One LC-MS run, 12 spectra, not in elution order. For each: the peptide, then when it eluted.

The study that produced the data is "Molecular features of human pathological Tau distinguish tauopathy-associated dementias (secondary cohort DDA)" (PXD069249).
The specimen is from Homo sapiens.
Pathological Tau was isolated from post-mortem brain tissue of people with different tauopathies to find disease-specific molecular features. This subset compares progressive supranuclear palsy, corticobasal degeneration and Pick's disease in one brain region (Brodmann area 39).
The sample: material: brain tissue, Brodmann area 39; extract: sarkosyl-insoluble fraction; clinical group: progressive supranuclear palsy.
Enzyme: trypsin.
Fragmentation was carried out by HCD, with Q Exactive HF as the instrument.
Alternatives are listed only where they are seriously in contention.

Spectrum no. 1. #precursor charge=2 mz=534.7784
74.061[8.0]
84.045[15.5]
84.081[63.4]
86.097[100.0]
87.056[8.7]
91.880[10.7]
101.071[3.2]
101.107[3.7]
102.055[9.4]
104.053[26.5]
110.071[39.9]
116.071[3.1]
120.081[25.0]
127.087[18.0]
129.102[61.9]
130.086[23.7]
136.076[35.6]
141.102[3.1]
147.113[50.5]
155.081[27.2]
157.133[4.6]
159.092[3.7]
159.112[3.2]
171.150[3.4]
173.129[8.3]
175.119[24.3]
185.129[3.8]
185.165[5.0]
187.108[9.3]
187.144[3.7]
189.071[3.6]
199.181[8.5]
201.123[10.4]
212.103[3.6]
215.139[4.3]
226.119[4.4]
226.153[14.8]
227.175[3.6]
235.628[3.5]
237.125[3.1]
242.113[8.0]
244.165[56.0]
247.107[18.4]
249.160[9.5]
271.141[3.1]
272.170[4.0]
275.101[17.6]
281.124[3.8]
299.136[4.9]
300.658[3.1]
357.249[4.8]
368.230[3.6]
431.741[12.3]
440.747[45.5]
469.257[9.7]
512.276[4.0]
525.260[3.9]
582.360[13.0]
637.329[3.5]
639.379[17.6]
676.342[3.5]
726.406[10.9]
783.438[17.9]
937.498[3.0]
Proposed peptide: MGPGSGPGALPK (0.99)
Assignments:
| m/z | ion |
|---|---|
| 147.113 | y1 |
| 244.165 | y2 |
| 357.249 | y3 |
| 582.360 | y6 |
| 639.379 | y7 |
| 726.406 | y8 |
| 783.438 | y9 |
| 440.747 | y10(2+) |
| 469.257 | y11(2+) |
| 189.071 | b2 |
| 129.102 | y1-H2O |
| 130.086 | y1-NH3 |
| 226.153 | y2-H2O |
| 431.741 | y10-H2O(2+) |
| 127.087 | internal-GP-CO |
| 155.081 | internal-GP |
| 157.133 | internal-AL-CO |
| 185.129 | internal-AL |
| 212.103 | internal-GPG |
| 226.119 | internal-PGA |
| 242.113 | internal-PGS |
| 299.136 | internal-GPGS |
| 84.081 | Imm-K-NH3 |
| 86.097 | Imm-L/I |
| 101.107 | Imm-K |
| 104.053 | Imm-M |
RT (min): 35.2

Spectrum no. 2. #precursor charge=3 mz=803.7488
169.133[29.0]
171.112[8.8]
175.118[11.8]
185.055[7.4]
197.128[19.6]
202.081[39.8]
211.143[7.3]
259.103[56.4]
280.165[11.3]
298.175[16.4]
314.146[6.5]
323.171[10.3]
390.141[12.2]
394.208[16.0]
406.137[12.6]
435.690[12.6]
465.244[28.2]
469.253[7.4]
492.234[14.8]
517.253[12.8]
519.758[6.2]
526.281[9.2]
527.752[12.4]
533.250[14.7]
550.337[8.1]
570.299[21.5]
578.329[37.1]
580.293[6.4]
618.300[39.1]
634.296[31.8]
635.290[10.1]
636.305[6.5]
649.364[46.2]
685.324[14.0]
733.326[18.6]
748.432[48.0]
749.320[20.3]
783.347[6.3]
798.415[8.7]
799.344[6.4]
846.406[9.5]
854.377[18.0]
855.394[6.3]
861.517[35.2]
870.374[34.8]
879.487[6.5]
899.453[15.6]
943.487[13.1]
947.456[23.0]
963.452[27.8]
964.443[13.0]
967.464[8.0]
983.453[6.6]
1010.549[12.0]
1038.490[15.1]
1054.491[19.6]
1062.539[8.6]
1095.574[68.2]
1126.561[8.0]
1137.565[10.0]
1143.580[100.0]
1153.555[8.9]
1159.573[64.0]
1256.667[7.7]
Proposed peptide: NSGM[+15.9949]PPGAAAIAVLPVTLDTPMNR (0.95)
Assignments:
| m/z | ion |
|---|---|
| 175.118 | y1 |
| 517.253 | y4 |
| 618.300 | y5 |
| 733.326 | y6 |
| 846.406 | y7 |
| 947.456 | y8 |
| 1143.580 | y10 |
| 1256.667 | y11 |
| 202.081 | b2 |
| 259.103 | b3 |
| 406.137 | b4 |
| 799.344 | b9 |
| 870.374 | b10 |
| 983.453 | b11 |
| 1054.491 | b12 |
| 1153.555 | b13 |
| 1126.561 | y10-NH3 |
| 1095.574 | y22-H2O(2+) |
| 185.055 | b2-NH3 |
| 280.165 | internal-PVT-H2O |
| 298.175 | internal-PVT |
| 323.171 | internal-PPGA |
| 394.208 | internal-PPGAA |
| 465.244 | internal-PPGAAA |
| 526.281 | internal-PVTLD |
RT (min): 119.9

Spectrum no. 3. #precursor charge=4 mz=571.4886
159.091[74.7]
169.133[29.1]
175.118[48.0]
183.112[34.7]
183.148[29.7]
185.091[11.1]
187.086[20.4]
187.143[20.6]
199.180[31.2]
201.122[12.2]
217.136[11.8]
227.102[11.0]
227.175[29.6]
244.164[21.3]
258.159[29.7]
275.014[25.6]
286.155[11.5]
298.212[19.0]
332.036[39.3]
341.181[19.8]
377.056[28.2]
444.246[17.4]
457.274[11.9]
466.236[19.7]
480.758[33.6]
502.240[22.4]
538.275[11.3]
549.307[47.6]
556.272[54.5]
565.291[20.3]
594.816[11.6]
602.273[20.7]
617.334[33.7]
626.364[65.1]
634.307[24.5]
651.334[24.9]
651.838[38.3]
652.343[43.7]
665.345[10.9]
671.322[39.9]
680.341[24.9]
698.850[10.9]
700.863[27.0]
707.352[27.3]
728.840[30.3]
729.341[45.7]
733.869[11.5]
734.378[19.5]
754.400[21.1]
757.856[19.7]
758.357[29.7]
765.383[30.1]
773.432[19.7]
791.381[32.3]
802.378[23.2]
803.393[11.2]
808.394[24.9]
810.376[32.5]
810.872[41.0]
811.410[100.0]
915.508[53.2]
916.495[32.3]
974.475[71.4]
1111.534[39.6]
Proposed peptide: VWCDGCYDMVHYGHSNQLR (0.90)
Assignments:
| m/z | ion |
|---|---|
| 175.118 | y1 |
| 617.334 | y5 |
| 754.400 | y6 |
| 811.410 | y7 |
| 974.475 | y8 |
| 1111.534 | y9 |
| 556.272 | y9(2+) |
| 671.322 | y11(2+) |
| 728.840 | y12(2+) |
| 810.376 | y13(2+) |
| 286.155 | b2 |
| 258.159 | a2 |
| 159.091 | Imm-W |
| 729.341 | y12(2+)+i |
| 810.872 | y13(2+)+i |
RT (min): 82.3

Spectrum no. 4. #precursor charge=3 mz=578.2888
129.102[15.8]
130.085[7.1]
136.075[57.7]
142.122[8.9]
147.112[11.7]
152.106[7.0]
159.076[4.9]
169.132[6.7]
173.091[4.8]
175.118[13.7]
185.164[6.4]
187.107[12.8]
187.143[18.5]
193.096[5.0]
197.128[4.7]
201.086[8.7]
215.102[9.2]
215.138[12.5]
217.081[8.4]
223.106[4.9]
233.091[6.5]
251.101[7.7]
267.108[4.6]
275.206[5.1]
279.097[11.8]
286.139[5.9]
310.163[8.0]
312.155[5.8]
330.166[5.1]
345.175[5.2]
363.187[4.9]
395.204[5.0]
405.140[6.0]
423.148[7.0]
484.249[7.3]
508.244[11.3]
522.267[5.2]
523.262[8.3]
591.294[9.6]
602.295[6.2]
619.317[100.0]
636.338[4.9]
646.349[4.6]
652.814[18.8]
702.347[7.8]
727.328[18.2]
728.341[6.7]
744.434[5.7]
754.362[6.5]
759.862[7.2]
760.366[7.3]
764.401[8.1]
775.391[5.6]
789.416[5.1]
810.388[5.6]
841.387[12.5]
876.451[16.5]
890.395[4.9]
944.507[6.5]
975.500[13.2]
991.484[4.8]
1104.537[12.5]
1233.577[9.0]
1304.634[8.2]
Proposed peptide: LTDVAEECQNNQLKK (0.99)
Assignments:
| m/z | ion |
|---|---|
| 147.112 | y1 |
| 275.206 | y2 |
| 744.434 | y6 |
| 975.500 | y8 |
| 1104.537 | y9 |
| 1233.577 | y10 |
| 652.814 | y11(2+) |
| 702.347 | y12(2+) |
| 759.862 | y13(2+) |
| 810.388 | y14(2+) |
| 215.138 | b2 |
| 330.166 | b3 |
| 129.102 | y1-H2O |
| 130.085 | y1-NH3 |
| 197.128 | b2-H2O |
| 312.155 | b3-H2O |
| 187.143 | a2 |
| 286.139 | internal-DVA |
| 760.366 | y13(2+)+i |
Likely interfering peptide: YDSGIPPYSR [z=2] - y1 175.118, b2 279.097, b4 423.148, y4 522.267, y5 619.317, y8 876.451, y9 991.484
RT (min): 40.4

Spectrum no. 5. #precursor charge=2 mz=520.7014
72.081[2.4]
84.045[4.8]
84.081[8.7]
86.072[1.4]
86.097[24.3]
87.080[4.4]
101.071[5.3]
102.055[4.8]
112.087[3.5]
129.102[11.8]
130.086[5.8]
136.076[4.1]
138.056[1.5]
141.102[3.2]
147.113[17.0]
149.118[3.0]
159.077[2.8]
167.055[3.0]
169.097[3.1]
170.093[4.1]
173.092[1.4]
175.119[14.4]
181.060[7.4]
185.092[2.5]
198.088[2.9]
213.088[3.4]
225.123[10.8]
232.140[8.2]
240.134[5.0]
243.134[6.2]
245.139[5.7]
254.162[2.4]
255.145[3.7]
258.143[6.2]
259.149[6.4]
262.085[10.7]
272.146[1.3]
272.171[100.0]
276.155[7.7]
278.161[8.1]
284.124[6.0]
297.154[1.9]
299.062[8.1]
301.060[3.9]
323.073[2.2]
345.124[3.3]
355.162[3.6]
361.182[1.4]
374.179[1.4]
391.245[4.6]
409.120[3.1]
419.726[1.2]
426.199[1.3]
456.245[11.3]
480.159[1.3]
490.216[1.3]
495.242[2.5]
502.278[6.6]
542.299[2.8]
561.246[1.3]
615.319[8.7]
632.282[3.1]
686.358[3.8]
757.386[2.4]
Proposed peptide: NM[+15.9949]M[+15.9949]AACDPR (0.99)
Assignments:
| m/z | ion |
|---|---|
| 175.119 | y1 |
| 272.171 | y2 |
| 561.246 | y5 |
| 632.282 | y6 |
| 262.085 | b2 |
| 409.120 | b3 |
| 480.159 | b4 |
| 254.162 | y2-H2O |
| 255.145 | y2-NH3 |
| 198.088 | b2-CH4SO |
| 345.124 | b3-CH4SO |
| 112.087 | Imm-R-NH3 |
RT (min): 10.3

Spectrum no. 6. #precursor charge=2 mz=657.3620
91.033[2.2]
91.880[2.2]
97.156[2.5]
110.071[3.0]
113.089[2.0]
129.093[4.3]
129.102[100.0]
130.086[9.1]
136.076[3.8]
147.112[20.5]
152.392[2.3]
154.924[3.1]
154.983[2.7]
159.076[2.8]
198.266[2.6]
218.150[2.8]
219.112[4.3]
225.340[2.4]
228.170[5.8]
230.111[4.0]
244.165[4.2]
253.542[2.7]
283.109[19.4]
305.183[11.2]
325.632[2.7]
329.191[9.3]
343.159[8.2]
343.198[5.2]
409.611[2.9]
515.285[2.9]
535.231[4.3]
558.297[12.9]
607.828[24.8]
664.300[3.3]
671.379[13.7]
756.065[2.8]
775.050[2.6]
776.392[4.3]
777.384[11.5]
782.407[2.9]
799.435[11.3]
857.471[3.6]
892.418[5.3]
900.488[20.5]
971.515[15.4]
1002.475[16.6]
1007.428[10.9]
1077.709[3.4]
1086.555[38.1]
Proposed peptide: VKDATQITQGPR (0.99)
Assignments:
| m/z | ion |
|---|---|
| 329.191 | y3 |
| 558.297 | y5 |
| 671.379 | y6 |
| 799.435 | y7 |
| 900.488 | y8 |
| 971.515 | y9 |
| 1086.555 | y10 |
| 607.828 | y11(2+) |
| 228.170 | b2 |
| 343.198 | b3 |
| 515.285 | b5 |
| 857.471 | b8 |
| 782.407 | y7-NH3 |
RT (min): 17.9

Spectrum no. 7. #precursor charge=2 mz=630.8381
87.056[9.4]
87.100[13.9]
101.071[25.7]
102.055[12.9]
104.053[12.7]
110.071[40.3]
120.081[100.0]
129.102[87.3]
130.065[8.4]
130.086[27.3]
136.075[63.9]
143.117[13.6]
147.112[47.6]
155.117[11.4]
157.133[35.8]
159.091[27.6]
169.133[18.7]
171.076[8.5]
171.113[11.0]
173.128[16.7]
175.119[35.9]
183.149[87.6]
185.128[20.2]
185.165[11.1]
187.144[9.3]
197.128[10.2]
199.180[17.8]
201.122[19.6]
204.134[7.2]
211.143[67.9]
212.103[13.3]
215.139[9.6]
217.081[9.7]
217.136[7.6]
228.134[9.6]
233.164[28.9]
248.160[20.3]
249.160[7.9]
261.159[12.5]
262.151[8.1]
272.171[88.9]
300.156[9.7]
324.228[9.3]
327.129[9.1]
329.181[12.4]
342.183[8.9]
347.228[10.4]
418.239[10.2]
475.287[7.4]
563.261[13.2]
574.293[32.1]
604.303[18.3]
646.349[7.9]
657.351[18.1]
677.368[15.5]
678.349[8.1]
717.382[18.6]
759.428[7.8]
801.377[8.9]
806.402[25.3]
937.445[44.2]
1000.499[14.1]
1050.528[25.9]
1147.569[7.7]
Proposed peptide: LPLMECVQVTK (0.99)
Assignments:
| m/z | ion |
|---|---|
| 147.112 | y1 |
| 248.160 | y2 |
| 347.228 | y3 |
| 475.287 | y4 |
| 677.368 | y6 |
| 806.402 | y7 |
| 937.445 | y8 |
| 1050.528 | y9 |
| 1147.569 | y10 |
| 574.293 | y10(2+) |
| 211.143 | b2 |
| 324.228 | b3 |
| 129.102 | y1-H2O |
| 130.086 | y1-NH3 |
| 183.149 | a2 |
| 329.181 | internal-QVT |
| 342.183 | internal-PLM |
| 101.071 | Imm-Q |
| 102.055 | Imm-E |
| 104.053 | Imm-M |
RT (min): 85.6

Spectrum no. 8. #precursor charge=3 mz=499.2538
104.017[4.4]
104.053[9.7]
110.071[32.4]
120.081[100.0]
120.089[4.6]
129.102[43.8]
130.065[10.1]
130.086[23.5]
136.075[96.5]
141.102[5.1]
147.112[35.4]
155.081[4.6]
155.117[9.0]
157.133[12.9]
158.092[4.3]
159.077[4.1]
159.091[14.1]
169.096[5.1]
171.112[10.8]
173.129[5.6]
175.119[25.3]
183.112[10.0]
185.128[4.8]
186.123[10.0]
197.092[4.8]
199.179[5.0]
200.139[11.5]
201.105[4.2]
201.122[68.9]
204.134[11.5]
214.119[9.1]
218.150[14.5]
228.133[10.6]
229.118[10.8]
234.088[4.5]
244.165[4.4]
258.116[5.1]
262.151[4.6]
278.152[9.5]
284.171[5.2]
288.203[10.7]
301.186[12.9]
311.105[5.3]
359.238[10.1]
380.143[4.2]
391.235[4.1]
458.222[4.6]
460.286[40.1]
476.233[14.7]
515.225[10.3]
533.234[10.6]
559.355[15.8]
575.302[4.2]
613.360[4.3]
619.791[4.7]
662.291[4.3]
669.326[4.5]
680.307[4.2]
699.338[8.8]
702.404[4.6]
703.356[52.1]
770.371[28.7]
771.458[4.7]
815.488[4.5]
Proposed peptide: QAVSM[+15.9949]FLGAVEEAK (0.99)
Assignments:
| m/z | ion |
|---|---|
| 147.112 | y1 |
| 218.150 | y2 |
| 476.233 | y4 |
| 575.302 | y5 |
| 703.356 | y7 |
| 533.234 | b5 |
| 680.307 | b6 |
| 129.102 | y1-H2O |
| 130.086 | y1-NH3 |
| 200.139 | y2-H2O |
| 201.122 | y2-NH3 |
| 458.222 | y4-H2O |
| 515.225 | b5-H2O |
| 662.291 | b6-H2O |
| 228.133 | internal-GAV |
| 104.053 | Imm-M |
| 120.081 | Imm-F |
RT (min): 91.6

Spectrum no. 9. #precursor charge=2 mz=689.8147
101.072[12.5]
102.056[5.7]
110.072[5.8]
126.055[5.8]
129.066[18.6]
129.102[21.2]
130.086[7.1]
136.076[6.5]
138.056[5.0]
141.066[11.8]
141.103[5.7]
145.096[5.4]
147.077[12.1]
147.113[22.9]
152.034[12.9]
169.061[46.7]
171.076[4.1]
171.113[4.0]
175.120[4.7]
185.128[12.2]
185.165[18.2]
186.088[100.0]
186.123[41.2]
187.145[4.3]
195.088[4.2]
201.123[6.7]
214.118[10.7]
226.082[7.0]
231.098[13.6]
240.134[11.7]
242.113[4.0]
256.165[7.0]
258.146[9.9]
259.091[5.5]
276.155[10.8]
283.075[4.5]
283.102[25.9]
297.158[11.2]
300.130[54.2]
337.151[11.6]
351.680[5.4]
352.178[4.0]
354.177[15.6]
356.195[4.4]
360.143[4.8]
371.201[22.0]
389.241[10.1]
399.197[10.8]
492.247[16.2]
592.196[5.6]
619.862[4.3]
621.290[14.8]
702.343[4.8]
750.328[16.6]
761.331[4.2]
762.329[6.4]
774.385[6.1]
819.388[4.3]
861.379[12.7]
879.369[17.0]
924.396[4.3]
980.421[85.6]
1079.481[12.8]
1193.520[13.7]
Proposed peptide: GQNVTEEECLEK (0.90)
Assignments:
| m/z | ion |
|---|---|
| 147.113 | y1 |
| 276.155 | y2 |
| 389.241 | y3 |
| 492.247 | y4 |
| 621.290 | y5 |
| 750.328 | y6 |
| 879.369 | y7 |
| 980.421 | y8 |
| 1079.481 | y9 |
| 1193.520 | y10 |
| 186.088 | b2 |
| 300.130 | b3 |
| 399.197 | b4 |
| 129.102 | y1-H2O |
| 130.086 | y1-NH3 |
| 258.146 | y2-H2O |
| 861.379 | y7-H2O |
| 169.061 | b2-NH3 |
| 283.102 | b3-NH3 |
| 371.201 | a4 |
| 186.123 | internal-NV-CO |
| 201.123 | internal-VT |
| 214.118 | internal-NV |
| 231.098 | internal-TE |
| 259.091 | internal-EE |
| 101.072 | Imm-Q |
| 102.056 | Imm-E |
RT (min): 33.5

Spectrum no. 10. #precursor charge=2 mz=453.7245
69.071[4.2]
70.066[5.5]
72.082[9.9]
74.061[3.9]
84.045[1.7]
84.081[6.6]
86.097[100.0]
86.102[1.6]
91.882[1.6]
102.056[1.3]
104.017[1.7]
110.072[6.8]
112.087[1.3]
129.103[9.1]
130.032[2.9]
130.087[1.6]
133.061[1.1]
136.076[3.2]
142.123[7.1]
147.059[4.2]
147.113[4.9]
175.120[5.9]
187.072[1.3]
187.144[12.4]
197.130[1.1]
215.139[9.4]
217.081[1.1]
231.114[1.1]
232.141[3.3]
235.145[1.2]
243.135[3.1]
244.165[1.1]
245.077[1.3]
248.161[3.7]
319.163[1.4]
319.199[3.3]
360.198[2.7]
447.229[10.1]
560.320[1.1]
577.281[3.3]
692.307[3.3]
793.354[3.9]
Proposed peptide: ITDEEATK (0.99)
Assignments:
| m/z | ion |
|---|---|
| 147.113 | y1 |
| 248.161 | y2 |
| 319.199 | y3 |
| 577.281 | y5 |
| 692.307 | y6 |
| 793.354 | y7 |
| 215.139 | b2 |
| 129.103 | y1-H2O |
| 130.087 | y1-NH3 |
| 197.130 | b2-H2O |
| 187.144 | a2 |
| 217.081 | internal-TD |
| 245.077 | internal-DE |
| 74.061 | Imm-T |
| 84.045 | Imm-E-H2O |
| 84.081 | Imm-K-NH3 |
| 86.097 | Imm-L/I |
| 102.056 | Imm-E |
RT (min): 9.0

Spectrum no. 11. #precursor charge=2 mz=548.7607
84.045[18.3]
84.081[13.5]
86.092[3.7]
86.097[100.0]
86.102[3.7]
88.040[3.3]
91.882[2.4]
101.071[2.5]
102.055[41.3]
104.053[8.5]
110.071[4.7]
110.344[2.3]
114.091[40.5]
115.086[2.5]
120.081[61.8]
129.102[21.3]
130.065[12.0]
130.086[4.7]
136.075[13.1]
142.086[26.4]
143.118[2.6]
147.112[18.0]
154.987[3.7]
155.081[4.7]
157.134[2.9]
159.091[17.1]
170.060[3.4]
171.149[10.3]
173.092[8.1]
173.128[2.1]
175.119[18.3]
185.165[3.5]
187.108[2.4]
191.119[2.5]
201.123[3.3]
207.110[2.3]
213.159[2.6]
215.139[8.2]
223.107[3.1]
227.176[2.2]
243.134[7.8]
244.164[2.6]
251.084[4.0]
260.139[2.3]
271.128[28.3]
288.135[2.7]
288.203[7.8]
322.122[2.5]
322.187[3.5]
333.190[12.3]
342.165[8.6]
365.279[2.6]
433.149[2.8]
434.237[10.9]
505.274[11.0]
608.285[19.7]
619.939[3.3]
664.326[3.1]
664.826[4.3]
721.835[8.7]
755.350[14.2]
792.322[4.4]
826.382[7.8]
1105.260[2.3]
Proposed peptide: [+42.0106]-VEAFCATWK (0.99)
Assignments:
| m/z | ion |
|---|---|
| 147.112 | y1 |
| 333.190 | y2 |
| 434.237 | y3 |
| 505.274 | y4 |
| 608.285 | y5 |
| 755.350 | y6 |
| 826.382 | y7 |
| 142.086 | b1 |
| 271.128 | b2 |
| 342.165 | b3 |
| 129.102 | y1-H2O |
| 130.086 | y1-NH3 |
| 114.091 | a1 |
| 243.134 | a2 |
| 155.081 | internal-AT-H2O |
| 173.092 | internal-AT |
| 251.084 | internal-FC |
| 260.139 | internal-TW-CO |
| 288.135 | internal-TW |
| 322.122 | internal-AFC |
| 84.045 | Imm-E-H2O |
| 84.081 | Imm-K-NH3 |
| 102.055 | Imm-E |
| 120.081 | Imm-F |
| 159.091 | Imm-W |
RT (min): 120.4

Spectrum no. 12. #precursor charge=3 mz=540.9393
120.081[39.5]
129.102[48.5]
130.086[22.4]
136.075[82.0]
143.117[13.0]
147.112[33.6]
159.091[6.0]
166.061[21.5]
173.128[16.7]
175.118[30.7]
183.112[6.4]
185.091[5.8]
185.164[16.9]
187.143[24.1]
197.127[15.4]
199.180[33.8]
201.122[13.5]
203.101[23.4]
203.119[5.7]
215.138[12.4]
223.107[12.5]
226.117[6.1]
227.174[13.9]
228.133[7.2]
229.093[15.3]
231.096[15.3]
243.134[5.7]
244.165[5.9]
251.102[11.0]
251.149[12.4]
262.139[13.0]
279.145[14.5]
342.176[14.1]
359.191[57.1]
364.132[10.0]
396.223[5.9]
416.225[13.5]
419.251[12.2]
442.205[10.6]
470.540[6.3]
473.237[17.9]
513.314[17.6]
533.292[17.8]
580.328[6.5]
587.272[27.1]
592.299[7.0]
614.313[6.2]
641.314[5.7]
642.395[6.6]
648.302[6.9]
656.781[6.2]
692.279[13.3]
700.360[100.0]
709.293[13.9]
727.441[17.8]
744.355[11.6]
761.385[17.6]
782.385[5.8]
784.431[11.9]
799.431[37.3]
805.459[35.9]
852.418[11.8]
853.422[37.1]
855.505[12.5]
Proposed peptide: YSMVGGNLVINNPDK (0.99)
Assignments:
| m/z | ion |
|---|---|
| 147.112 | y1 |
| 262.139 | y2 |
| 359.191 | y3 |
| 473.237 | y4 |
| 587.272 | y5 |
| 700.360 | y6 |
| 799.431 | y7 |
| 251.102 | b2 |
| 709.293 | b7 |
| 129.102 | y1-H2O |
| 130.086 | y1-NH3 |
| 533.292 | y10-H2O(2+) |
| 364.132 | b3-H2O |
| 223.107 | a2 |
| 228.133 | internal-NL |
| 229.093 | internal-NN |
| 342.176 | internal-INN |
| 136.075 | Imm-Y |
RT (min): 74.3